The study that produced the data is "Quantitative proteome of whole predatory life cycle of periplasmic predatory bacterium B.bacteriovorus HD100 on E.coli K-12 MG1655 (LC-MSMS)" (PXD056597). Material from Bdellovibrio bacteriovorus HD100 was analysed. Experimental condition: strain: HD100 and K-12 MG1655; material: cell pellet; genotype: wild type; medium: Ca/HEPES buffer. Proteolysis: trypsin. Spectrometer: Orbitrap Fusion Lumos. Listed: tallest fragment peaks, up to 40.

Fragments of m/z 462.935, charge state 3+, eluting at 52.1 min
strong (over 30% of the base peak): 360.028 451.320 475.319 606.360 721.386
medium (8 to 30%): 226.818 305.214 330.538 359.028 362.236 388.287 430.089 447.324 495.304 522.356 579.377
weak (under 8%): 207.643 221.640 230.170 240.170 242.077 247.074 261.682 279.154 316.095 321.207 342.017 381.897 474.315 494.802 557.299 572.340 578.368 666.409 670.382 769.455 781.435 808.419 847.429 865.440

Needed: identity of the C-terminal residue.
K = lysine.

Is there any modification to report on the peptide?
Yes, list a TMTpro tag on the N-terminus and a TMTpro tag on K8.

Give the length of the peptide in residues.
8 amino acid residues.

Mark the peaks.
451.320 (y1), 522.356 (y2), 261.682 (y2++), 579.377 (y3), 666.409 (y4), 781.435 (y5), 362.236 (b1), 475.319 (b2), 606.360 (b3), 721.386 (b4), 808.419 (b5), 865.440 (b6), 847.429 (b6-H2O), 447.324 (a2), 578.368 (a3), 247.074 (int MD), 305.214 (tag ion)

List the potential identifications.
(+304.21)-GLMDSGAK(+304.21), confident

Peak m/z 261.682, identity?
The annotation at m/z 261.682 is y2++, which stands for the last 2 residues (AK), charge 2+.